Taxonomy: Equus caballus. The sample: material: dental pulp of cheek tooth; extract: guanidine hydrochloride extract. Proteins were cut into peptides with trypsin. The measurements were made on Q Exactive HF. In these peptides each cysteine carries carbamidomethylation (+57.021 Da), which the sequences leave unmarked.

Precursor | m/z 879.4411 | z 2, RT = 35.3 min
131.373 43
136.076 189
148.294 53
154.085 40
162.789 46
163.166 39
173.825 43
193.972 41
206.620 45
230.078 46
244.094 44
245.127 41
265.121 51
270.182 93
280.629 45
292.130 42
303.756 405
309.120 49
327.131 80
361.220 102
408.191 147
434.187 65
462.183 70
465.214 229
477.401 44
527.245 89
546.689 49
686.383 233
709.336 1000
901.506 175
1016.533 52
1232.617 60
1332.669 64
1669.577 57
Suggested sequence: [-17.0265]-QQSVTGSADSKPIDVSR (probable, 90%)
Formula: C72H120N22O29
Matched intensity: 27%
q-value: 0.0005
Measured neutral mass: 1756.868 Da
Fragment assignments: [(686.38, "y(6)"), (901.51, "y(8)"), (408.19, "b(4)-H2O"), (361.22, "y(3)"), (527.25, "b(5)"), (327.13, "b(3)"), (1332.67, "y(13)"), (1016.53, "y(9)"), (309.12, "b(3)-H2O"), (245.13, "y(2)-NH3")]